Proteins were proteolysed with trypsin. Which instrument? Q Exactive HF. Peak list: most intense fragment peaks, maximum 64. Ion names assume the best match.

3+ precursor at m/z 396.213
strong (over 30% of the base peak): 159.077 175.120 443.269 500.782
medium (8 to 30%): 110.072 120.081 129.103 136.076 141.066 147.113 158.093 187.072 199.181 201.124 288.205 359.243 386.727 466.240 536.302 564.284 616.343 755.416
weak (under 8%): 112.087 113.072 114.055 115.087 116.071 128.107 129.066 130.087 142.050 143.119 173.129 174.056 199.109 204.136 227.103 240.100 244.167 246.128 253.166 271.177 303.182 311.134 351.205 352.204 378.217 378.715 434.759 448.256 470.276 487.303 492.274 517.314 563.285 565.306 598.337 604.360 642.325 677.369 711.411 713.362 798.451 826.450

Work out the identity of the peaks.
159.077 (a2) | 443.269 (y7(2+)) | 500.782 (y8(2+)) | 175.120 (y1) | 187.072 (b2) | 616.343 (y5) | 386.727 (y6(2+)) | 359.243 (y3) | 536.302 (y9(2+)) | 158.093 (y1-NH3) | 755.416 (y6-NH3) | 288.205 (y2) | 598.337 (y5-H2O) | 487.303 (y4) | 492.274 (y8-NH3(2+)) | 112.087 (R-NH3 immonium) | 434.759 (y7-NH3(2+)) | 378.217 (y6-NH3(2+)) | 470.276 (y4-NH3) | 271.177 (y2-NH3)

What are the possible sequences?
1. DADLREQALR	99%

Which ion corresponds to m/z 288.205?
Ion: y2. m/z: 288.205. Corresponds to the last 2 residues (LR), charge 1+.

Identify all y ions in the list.
y1, y2, y3, y4, y5, y6, y7, y8 and y9.